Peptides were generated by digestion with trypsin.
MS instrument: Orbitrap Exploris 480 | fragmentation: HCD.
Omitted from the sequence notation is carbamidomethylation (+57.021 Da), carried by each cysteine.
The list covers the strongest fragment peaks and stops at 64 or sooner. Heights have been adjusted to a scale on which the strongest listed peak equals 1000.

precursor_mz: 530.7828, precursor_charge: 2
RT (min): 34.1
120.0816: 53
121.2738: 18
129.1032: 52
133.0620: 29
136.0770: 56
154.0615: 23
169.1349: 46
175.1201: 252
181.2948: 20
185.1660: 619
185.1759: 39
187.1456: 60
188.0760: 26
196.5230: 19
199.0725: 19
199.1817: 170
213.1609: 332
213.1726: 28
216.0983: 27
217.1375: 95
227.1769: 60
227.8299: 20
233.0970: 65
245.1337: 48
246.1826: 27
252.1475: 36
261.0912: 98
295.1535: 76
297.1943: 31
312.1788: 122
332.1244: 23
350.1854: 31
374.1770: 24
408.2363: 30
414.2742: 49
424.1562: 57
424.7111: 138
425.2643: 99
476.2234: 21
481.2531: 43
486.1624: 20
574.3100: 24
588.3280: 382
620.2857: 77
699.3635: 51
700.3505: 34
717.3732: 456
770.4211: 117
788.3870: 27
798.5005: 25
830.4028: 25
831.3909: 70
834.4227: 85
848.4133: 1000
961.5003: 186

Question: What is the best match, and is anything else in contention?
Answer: VLMEYIHR (almost certain)

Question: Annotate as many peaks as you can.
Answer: [(848.41, "y6"), (185.17, "a2"), (717.37, "y5"), (588.33, "y4"), (213.16, "b2"), (175.12, "y1"), (961.50, "y7"), (424.71, "y6++"), (312.18, "y2"), (425.26, "y3"), (261.09, "int ME"), (217.14, "int LM-CO"), (295.15, "y2-NH3"), (831.39, "y6-NH3"), (233.10, "int ME-CO"), (424.16, "int MEY"), (136.08, "Imm-Y"), (699.36, "y5-H2O"), (245.13, "int LM"), (481.25, "y7++"), (700.35, "y5-NH3"), (350.19, "y5-H2O++"), (408.24, "y3-NH3"), (830.40, "y6-H2O"), (374.18, "int LME")]

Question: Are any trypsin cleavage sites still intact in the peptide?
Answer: None present.